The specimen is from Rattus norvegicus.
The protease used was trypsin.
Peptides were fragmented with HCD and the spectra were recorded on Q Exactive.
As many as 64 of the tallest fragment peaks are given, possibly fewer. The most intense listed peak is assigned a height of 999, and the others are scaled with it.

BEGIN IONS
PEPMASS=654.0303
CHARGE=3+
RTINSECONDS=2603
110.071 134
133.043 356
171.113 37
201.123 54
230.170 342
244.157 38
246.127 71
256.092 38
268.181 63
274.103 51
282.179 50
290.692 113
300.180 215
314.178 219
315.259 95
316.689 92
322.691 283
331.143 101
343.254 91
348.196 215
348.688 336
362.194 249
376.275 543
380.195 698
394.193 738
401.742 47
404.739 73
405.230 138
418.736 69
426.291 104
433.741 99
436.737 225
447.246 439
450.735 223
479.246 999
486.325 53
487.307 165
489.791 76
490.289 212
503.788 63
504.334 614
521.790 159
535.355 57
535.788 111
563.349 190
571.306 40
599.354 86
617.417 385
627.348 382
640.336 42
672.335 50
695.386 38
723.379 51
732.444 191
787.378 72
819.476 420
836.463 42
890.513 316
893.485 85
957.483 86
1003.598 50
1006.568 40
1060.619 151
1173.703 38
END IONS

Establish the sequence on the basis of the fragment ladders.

For the precursor at m/z 654.0303 in charge state 3+, the neutral mass is 1959.069 Da.

Beginning at water plus a proton (19.018), read the y ions from the C-terminus:
y1 376.275: +357.257 = K(+229.16)
y2 504.334: +128.059 = Q
y3 617.417: +113.083 = L/I
y4 732.444: +115.027 = D
y5 819.476: +87.032 = S
y6 890.513: +71.037 = A
y7 1003.598: +113.085 = L/I
y8 1060.619: +57.021 = G
y9 1173.703: +113.084 = L/I
From the end of the y ladder to the whole peptide (MH+): 786.37 = a gap of unknown composition

From a start of one proton (1.007), the b ions read from the N-terminal end:
b1 343.254: +342.247 = L/I with the terminal +229.16
b2 490.289: +147.035 = M(+15.99)
b3 627.348: +137.059 = H
b4 787.378: +160.030 = C(+57.02)
b6 957.483: +170.105 = possibly A + V, or G + L/I

The matched peptide is (+229.16)-IM(+15.99)HC(+57.02)LGLASDIQK(+229.16), calculated mass 1959.069 Da. The ladders do not distinguish L from I.

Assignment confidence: 0.99
Peak assignments: 479.246 is b6++ | 394.193 is b4++ | 504.334 is y2 | 376.275 is y1 | 819.476 is y5 | 617.417 is y3 | 627.348 is b3 | 133.043 is imm. C(cam) | 230.170 is tag ion | 890.513 is y6 | 450.735 is b5++ | 314.178 is b3++ | 490.289 is b2 | 732.444 is y4 | 563.349 is b3-CH4SO | 487.307 is y2-NH3 | 1060.619 is y8 | 110.071 is imm. H | 535.788 is b7++ | 426.291 is b2-CH4SO | 331.143 is int. C(+57.02)LG | 315.259 is a1 | 343.254 is b1 | 957.483 is b6 | 599.354 is a3 | 893.485 is b6-CH4SO | 787.378 is b4 | 486.325 is y2-H2O | 274.103 is int. ASD | 723.379 is b4-CH4SO | 672.335 is b10++ | 1003.598 is y7 | 836.463 is b5-CH4SO | 571.306 is b8++ | 1006.568 is b7-CH4SO | 1173.703 is y9 | 256.092 is int. ASD-H2O | 244.157 is y2-NH3++ | 171.113 is int. LG